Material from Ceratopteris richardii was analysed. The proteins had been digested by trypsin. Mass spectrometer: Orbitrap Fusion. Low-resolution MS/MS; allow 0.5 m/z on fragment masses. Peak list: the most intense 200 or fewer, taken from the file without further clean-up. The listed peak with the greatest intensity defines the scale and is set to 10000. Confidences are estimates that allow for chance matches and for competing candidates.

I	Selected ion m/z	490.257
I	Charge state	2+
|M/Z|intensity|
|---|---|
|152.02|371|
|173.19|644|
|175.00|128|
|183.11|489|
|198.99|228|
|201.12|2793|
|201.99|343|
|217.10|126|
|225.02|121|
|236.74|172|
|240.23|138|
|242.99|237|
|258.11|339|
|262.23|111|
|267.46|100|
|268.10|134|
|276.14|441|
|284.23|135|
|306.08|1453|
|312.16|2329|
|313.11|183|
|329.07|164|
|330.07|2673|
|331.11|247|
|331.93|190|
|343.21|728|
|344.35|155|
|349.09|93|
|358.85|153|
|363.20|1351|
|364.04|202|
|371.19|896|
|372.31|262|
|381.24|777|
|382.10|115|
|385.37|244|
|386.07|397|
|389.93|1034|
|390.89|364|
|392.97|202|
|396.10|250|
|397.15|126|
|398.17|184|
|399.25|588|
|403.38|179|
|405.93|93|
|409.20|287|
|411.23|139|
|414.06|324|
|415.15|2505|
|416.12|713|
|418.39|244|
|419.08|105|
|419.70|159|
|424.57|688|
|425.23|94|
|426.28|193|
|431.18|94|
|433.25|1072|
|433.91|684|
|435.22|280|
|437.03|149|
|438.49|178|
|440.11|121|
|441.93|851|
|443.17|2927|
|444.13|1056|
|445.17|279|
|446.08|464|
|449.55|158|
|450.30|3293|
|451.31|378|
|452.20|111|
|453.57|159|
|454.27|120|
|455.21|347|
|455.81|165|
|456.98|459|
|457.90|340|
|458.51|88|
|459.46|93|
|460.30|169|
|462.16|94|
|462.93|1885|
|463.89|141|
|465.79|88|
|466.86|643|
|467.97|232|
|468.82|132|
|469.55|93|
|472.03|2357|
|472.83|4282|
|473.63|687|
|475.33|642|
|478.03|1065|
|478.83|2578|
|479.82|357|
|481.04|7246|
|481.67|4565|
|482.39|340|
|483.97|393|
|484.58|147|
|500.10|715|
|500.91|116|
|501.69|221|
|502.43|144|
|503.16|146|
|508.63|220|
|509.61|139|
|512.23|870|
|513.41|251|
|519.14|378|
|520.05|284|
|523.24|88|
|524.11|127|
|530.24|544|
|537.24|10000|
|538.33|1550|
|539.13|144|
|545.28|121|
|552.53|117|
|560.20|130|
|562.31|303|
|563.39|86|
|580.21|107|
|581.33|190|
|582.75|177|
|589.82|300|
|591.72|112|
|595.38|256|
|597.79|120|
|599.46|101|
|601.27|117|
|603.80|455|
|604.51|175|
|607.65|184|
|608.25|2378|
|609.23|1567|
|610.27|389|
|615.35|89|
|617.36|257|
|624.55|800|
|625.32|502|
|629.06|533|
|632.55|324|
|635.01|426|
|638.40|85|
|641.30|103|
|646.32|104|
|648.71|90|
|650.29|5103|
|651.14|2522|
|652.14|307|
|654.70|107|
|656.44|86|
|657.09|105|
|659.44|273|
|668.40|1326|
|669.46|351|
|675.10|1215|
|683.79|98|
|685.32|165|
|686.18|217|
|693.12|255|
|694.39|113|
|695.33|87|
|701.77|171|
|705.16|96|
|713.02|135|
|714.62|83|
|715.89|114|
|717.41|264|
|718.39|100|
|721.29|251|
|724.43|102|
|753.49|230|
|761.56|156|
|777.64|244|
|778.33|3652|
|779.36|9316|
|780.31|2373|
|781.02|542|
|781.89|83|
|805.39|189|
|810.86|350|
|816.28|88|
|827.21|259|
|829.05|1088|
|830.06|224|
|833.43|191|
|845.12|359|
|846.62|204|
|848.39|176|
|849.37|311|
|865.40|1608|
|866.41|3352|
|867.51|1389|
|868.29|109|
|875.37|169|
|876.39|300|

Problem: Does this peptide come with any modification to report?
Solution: No modification to report.

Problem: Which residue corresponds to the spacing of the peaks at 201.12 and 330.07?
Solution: Gap 128.95: glutamate (E), residue mass 129.04.

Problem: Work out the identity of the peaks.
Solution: 276.14: y2 +TR, 363.20: y3 +S, 450.30: y4 +S, 537.24: y5 +S, 650.29: y6 +I, 779.36: y7 +E, 866.41: y8 +S, 201.12: b2 +IS, 330.07: b3 +E, 443.17: b4 +I, 530.24: b5 +S, 617.36: b6 +S, 258.11: y2-H2O, 849.37: y8-NH3, 183.11: b2-H2O, 312.16: b3-H2O, 512.23: b5-H2O, 173.19: a2, 481.04: prec-H2O++, 364.04: y3 isotope, 444.13: b4 isotope, 451.31: y4 isotope, 513.41: b5-H2O isotope, 538.33: y5 isotope, 651.14: y6 isotope, 780.31: y7 isotope, 867.51: y8 isotope

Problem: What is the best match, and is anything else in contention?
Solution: ISEISSSTR
Chance of being right: 99%